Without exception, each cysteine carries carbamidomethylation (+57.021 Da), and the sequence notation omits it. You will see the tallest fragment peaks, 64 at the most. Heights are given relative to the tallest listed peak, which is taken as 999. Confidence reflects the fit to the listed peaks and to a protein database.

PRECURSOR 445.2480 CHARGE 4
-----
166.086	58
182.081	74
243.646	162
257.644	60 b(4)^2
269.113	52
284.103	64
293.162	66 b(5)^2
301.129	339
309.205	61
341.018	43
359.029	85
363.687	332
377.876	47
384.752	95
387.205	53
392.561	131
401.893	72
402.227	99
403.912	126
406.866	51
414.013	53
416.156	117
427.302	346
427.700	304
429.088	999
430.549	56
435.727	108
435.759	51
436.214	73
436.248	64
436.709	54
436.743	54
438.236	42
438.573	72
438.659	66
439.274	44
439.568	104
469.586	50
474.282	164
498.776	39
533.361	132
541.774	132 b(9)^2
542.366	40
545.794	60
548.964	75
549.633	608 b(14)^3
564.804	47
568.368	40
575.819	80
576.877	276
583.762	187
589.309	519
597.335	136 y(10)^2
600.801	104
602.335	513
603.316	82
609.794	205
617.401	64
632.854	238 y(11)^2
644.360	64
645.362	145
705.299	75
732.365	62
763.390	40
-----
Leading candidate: RM[Oxidation]PIAPREDPPRTLL (confidence 55%)

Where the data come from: The biological source of the sample is Chlamydomonas reinhardtii. Co-fractionation and crosslinking mass spectrometry to discover conserved protein complexes in Chlamydomonas reinhardtii. A native cell extract was separated by size exclusion chromatography. Each fraction was crosslinked with DSSO and digested with trypsin or chymotrypsin, and each digest was run twice. Experimental condition: run type: fraction series; strain: UTEX 90; material: whole-cell native extract; treatment: DSSO crosslinking (0.5 mM, 1 hour); extract: size exclusion chromatography fraction of native extract; fraction: SEC fraction 14. The peptides result from digestion with chymotrypsin. The measurements used Orbitrap Fusion Lumos as the mass spectrometer and CID for fragmentation.